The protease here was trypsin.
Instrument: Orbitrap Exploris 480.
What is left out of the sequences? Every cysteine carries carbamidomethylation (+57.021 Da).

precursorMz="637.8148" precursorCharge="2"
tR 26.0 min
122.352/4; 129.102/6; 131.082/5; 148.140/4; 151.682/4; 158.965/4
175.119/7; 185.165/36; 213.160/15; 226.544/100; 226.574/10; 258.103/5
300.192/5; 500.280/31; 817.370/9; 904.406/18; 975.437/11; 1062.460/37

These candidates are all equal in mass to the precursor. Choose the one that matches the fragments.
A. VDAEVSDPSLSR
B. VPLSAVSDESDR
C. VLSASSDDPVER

C; VLSASSDDPVER. In terms of matched b and y ions, the counts are 1 for A, 1 for B and 8 for C.

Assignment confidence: 0.99
Assignments: 175.119 (y_1), 185.165 (a_2), 213.160 (b_2), 300.192 (b_3), 500.280 (y_4), 817.370 (y_7), 904.406 (y_8), 975.437 (y_9), 1062.460 (y_10)